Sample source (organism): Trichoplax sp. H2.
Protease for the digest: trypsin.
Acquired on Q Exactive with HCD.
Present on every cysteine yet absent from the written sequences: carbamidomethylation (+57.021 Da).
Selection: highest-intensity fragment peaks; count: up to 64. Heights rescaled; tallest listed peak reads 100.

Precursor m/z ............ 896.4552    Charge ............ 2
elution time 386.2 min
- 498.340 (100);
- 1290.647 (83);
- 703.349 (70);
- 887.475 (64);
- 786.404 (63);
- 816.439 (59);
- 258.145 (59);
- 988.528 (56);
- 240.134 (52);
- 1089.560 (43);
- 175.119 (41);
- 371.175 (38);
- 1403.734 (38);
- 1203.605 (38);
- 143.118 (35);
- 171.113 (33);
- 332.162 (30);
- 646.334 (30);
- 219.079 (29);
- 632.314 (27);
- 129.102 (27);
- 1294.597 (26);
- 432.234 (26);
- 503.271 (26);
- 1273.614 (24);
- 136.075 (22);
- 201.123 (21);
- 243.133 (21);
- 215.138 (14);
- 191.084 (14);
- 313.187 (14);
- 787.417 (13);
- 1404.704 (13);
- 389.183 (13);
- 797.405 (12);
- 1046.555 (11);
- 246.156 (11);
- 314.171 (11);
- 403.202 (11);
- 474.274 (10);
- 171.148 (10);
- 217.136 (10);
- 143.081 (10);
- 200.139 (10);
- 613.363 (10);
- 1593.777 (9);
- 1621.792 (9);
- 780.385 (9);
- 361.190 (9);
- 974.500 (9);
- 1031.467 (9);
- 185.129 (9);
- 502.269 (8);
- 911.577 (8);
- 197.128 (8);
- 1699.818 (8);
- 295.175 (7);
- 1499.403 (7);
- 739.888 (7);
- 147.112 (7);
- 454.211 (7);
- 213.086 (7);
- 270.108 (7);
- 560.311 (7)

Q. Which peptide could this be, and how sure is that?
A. AVSMLSNTTAIAEAWAR (confidence 99%)

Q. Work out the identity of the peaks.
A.
143.118: a2+
171.113: b2+
175.119: y1+
185.129: AI internal
191.084: SM-CO internal
201.123: LS internal
219.079: SM internal
240.134: b3-H2O+
246.156: y2+
258.145: b3+
314.171: IAE internal
332.162: SML internal
361.190: a4+
371.175: b4-H2O+
389.183: b4+
432.234: y3+
474.274: a5+
502.269: b5+
503.271: y4+
632.314: y5+
703.349: b7+
816.439: y7+
887.475: y8+
988.528: y9+
1089.560: b11+
1203.605: y11+
1273.614: y12-NH3+
1290.647: y12+
1403.734: y13+
1621.792: y15+

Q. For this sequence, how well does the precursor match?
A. Since the calculated m/z is 896.4565, the error works out to -1.5 ppm.

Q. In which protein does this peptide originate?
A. Tubulin alpha chain (TRIADDRAFT_54914, B3RTC5, Trichoplax adhaerens), residues 394 to 410.